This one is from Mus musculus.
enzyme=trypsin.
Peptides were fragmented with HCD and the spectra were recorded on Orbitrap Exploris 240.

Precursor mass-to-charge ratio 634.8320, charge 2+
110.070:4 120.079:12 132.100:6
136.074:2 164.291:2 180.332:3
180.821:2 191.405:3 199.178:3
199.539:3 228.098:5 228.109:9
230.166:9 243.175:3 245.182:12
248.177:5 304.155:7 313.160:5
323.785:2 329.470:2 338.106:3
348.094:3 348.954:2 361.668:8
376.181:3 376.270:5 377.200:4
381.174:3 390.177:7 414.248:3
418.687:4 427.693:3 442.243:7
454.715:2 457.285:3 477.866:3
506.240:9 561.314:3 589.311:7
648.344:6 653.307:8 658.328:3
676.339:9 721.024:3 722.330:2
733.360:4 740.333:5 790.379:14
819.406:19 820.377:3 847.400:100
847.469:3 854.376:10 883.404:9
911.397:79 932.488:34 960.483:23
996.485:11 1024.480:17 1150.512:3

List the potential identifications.
(tmt)-M(ox)EFSGGGLLL
Confidence: 0.99

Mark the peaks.
y1 (132.100), y2 (245.182), b1 (377.200), b2 (506.240), b3 (653.307), b4 (740.333), b6 (854.376), b7 (911.397), b8 (1024.480), b2-64 (442.243), b3-64 (589.311), b4-64 (676.339), b4-18 (722.330), b5-64 (733.360), b6-64 (790.379), b7-64 (847.400), b8-64 (960.483), a7 (883.404), a8 (996.485), Imm-F (120.079), tag ion (230.166)

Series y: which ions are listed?
y1 and y2.

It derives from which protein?
ER membrane protein complex subunit 4 (Emc4, Q9CZX9), residues 174 to 183.

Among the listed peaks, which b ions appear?
b1, b2, b3, b4, b6, b7 and b8.

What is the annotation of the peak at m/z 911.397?
Assignment for m/z 911.397: b7, i.e. the first 7 residues (MEFSGGG), charge 1+.